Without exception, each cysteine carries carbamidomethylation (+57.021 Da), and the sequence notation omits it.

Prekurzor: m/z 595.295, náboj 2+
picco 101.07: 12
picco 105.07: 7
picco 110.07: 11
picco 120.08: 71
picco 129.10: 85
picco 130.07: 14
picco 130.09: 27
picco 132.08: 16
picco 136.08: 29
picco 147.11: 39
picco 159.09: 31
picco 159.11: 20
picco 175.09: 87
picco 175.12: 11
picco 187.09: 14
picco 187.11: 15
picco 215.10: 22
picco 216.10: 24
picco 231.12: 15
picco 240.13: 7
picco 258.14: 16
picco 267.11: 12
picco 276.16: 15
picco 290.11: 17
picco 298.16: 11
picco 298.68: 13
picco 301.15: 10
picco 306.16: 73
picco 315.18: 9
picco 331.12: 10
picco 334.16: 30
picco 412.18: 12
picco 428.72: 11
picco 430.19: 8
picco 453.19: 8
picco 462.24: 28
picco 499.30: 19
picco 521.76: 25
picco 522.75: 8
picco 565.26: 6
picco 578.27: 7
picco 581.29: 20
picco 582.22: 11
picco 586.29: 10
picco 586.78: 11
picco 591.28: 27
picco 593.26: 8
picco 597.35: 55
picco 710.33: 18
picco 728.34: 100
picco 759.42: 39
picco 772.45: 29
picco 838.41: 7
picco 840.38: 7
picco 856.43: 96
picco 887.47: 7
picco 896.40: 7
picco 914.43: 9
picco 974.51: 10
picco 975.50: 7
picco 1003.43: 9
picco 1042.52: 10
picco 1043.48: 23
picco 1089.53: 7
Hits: {"FWKHEWEK": "near certain"}
Modifications: none; Formula: C59H76N14O13; Explained intensity: 46%; Bonds covered: 6 of 7; Neutral mass: 1188.575 Da
Matched peaks:
mz,ion
147.11,y(1)
276.16,y(2)
462.24,y(3)
591.28,y(4)
856.43,y(6)
428.72,y(6)^2+
521.76,y(7)^2+
334.16,b(2)
914.43,b(6)
129.10,y(1)-H2O
130.09,y(1)-NH3
258.14,y(2)-H2O
710.33,y(5)-H2O
306.16,a(2)
586.29,precursor-H2O^2+
586.78,precursor-NH3^2+
267.11,internal HE
315.18,internal WK
453.19,internal HEW
110.07,imm H
120.08,imm F
159.09,imm W

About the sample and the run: The biological material was derived from Homo sapiens. The sample: extract: whole proteome; method: triplex SILAC (light/medium/heavy), basic reversed-phase fractionation, Q Exactive; silac mix: light DMSO, medium lenalidomide 1 uM, heavy lenalidomide 10 uM; fraction: 11. Enzyme: trypsin. MS2 fragmentation method: HCD.